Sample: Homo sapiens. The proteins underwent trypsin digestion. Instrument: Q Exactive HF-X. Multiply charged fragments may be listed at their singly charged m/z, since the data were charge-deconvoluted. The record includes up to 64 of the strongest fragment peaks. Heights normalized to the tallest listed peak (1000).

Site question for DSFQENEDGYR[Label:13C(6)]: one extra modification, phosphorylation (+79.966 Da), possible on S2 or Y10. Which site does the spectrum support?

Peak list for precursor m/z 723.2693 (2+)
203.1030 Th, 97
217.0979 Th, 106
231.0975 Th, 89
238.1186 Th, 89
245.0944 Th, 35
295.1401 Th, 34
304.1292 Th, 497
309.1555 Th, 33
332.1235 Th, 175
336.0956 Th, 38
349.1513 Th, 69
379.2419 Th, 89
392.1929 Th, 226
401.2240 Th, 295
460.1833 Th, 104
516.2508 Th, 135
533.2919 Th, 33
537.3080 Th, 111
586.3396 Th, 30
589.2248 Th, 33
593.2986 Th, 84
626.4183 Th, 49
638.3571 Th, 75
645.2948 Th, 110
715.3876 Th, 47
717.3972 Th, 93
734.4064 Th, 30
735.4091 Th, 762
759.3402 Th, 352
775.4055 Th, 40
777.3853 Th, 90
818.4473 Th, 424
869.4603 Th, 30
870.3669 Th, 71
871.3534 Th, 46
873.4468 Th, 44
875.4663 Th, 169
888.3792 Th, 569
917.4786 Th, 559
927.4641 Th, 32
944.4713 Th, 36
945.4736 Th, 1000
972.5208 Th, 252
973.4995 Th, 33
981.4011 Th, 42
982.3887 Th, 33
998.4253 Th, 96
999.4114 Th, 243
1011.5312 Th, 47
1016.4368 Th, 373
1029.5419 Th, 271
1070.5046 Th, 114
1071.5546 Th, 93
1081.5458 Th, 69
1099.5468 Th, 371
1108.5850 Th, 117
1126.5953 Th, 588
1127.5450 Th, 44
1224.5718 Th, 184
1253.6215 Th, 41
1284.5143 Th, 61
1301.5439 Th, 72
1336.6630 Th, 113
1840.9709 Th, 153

The modification is located at S2, i.e. DS[Phospho]FQENEDGYR[Label:13C(6)]. The assignment to S2 agrees with y6 at 759.3402, y7 at 888.3792 and y8 at 1016.4368, while the assignment to Y10 does not.

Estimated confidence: 99%
Ions assigned:
332.1235 b3-H3PO4
401.2240 y3
460.1833 b4-H3PO4
516.2508 y4
589.2248 b5-H3PO4
645.2948 y5
759.3402 y6
870.3669 y7-H2O
871.3534 y7-NH3
888.3792 y7
998.4253 y8-H2O
999.4114 y8-NH3
1016.4368 y8